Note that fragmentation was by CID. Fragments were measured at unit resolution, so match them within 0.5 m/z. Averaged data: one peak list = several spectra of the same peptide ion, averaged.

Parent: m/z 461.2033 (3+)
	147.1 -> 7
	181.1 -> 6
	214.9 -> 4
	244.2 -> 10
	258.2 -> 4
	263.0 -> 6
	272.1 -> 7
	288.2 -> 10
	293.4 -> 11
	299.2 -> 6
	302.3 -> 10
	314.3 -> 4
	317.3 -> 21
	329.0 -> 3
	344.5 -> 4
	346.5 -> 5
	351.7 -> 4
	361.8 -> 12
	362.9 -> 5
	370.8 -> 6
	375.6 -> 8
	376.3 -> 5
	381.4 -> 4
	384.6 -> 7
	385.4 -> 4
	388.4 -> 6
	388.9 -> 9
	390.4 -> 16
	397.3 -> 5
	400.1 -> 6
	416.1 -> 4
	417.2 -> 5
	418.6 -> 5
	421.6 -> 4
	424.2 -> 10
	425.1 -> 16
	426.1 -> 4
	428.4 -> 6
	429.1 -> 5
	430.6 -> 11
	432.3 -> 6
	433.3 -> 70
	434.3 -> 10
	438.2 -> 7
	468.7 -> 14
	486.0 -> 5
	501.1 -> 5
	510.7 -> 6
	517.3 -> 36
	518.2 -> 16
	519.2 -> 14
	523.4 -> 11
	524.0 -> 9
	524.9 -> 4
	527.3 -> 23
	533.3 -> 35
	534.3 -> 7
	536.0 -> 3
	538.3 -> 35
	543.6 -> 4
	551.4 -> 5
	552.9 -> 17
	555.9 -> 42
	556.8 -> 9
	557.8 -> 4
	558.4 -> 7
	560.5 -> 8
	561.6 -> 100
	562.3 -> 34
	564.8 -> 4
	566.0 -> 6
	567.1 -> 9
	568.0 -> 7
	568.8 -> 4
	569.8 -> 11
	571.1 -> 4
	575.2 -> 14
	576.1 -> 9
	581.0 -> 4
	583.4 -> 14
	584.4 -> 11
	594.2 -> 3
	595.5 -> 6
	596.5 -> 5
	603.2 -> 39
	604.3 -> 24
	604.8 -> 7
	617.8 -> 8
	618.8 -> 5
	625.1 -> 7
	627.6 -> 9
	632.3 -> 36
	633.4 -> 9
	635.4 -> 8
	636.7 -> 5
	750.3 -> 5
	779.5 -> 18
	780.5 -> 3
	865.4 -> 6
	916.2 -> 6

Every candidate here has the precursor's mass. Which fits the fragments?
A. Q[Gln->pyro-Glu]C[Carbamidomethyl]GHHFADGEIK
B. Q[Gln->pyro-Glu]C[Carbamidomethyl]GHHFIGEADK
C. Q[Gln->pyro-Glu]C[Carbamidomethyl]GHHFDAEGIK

Option C.

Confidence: 99%
Peak identities: 147.1 [y1]; 272.1 [b2]; 299.2 [y3-H2O]; 302.3 [b5^2]; 317.3 [y3]; 329.0 [b3]; 375.6 [b6^2]; 390.4 [y7^2]; 424.2 [b7-H2O^2 or y11^3]; 433.3 [b7^2]; 468.7 [b8^2]; 517.3 [y5]; 518.2 [y5 M+1]; 527.3 [y9^2]; 533.3 [b9^2]; 552.9 [b10-H2O^2]; 555.9 [y10^2]; 561.6 [b10^2]; 575.2 [a5]; 603.2 [b5]; 632.3 [y6]; 633.4 [y6 M+1]; 750.3 [b6]; 779.5 [y7]; 780.5 [y7 M+1]; 865.4 [b7]